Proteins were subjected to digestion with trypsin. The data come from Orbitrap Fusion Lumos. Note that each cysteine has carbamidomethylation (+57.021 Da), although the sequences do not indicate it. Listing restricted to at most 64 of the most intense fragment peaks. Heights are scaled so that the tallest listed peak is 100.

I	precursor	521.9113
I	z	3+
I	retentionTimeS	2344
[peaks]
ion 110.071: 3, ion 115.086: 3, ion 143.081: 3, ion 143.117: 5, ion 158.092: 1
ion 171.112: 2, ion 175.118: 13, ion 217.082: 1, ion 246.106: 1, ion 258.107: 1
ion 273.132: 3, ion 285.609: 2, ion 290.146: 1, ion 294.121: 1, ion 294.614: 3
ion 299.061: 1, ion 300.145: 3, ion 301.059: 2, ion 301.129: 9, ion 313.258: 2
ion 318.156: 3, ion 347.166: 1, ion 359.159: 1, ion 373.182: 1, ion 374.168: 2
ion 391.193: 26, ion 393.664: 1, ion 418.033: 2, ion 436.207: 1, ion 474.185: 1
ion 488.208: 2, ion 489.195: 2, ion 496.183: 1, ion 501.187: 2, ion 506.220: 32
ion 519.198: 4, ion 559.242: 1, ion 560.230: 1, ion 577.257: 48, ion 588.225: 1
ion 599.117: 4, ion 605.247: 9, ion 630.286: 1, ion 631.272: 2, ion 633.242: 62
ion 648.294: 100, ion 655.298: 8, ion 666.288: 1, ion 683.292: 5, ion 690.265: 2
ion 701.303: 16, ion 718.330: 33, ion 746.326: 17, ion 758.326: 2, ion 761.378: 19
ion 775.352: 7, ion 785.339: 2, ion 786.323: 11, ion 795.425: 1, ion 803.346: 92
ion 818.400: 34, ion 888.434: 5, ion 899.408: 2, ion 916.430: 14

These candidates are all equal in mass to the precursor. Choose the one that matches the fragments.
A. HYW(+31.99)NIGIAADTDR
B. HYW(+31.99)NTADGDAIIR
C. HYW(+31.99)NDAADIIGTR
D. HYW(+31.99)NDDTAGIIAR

A, sequence HYW(+31.99)NIGIAADTDR. b and y ions that find a matching peak: 14 for A, 5 for B, 4 for C and 4 for D.

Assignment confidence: 0.90
Ion assignments: 110.071 is imm. H | 115.086 is AA-28 internal | 143.081 is AA internal | 143.117 is IG-28 internal | 158.092 is y1-17 | 171.112 is IG internal | 175.118 is y1 | 217.082 is DT internal | 258.107 is AAD internal | 273.132 is a2 | 290.146 is y2 | 301.129 is b2 | 359.159 is AADT internal | 373.182 is y3-18 | 374.168 is y3-17 | 391.193 is y3 | 393.664 is b6-17(2+) | 488.208 is y4-18 | 489.195 is y4-17 | 496.183 is YW(+31.99)N internal | 501.187 is b3-18 | 506.220 is y4 | 519.198 is b3 | 559.242 is y5-18 | 560.230 is y5-17 | 577.257 is y5 | 605.247 is a4 | 630.286 is y6-18 | 631.272 is y6-17 | 633.242 is b4 | 648.294 is y6 | 718.330 is a5 | 746.326 is b5 | 761.378 is y7 | 775.352 is a6 | 785.339 is b6-18 | 786.323 is b6-17 | 803.346 is b6 | 818.400 is y8 | 888.434 is a7 | 899.408 is b7-17 | 916.430 is b7